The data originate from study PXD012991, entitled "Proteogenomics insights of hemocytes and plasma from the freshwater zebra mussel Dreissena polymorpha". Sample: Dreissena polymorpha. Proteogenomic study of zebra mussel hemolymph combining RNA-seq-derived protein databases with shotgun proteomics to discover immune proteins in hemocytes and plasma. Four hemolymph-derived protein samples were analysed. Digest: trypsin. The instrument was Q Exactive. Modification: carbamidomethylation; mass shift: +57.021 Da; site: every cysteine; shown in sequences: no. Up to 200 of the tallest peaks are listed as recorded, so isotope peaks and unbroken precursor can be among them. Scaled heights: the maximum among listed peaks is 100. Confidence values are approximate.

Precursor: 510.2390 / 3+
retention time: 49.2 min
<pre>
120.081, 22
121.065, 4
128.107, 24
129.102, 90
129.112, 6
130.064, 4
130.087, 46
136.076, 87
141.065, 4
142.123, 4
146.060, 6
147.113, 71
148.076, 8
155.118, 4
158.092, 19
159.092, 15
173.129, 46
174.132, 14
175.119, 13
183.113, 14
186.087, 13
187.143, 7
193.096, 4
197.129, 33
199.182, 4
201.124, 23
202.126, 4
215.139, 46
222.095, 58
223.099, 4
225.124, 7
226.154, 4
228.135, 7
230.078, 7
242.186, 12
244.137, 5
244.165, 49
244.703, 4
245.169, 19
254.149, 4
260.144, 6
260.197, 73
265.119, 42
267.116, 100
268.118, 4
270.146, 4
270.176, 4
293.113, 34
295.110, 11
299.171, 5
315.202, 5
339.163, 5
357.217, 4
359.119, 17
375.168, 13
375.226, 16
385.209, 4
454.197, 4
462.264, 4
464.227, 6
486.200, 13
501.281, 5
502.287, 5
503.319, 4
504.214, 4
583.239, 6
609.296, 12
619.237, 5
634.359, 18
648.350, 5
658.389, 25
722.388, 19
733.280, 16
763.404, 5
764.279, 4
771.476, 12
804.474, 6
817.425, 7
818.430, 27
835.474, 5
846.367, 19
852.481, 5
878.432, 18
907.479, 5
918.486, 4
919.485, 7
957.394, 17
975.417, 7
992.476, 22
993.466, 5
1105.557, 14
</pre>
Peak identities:
147.113,y1+
260.197,y2+
375.226,y3+
503.319,y4+
634.359,y5+
763.404,y6+
878.432,y7+
992.476,y8+
1105.557,y9+
295.110,b2+
129.102,y1-H2O+
130.087,y1-NH3+
242.186,y2-H2O+
357.217,y3-H2O+
609.296,y10-NH3++
267.116,a2+
359.119,internal NDE
375.168,internal MKD
504.214,internal DEMK
136.076,imm Y
268.118,a2+ iso1
Proposed sequence: MYELNDEMKDIK
ID confidence: firm
Modifications: none | Theoretical neutral mass: 1527.6949 Da | Mass error: +0.2 ppm | Backbone bonds with an ion: 10 of 11 | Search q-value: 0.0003 | From protein: succinate dehydrogenase (DPMN_021450, A0A9D4NM66) | Position in protein: 132-143 | Residues the ladder does not order: M1-Y2
Apparently also in the isolation window: NAILM(+15.99)SLSR (2+, m/z 510.78): y1+ 175.119, b2+ 186.087, b3+ 299.171, y4+ 462.264, y6+ 722.388, y7+ 835.474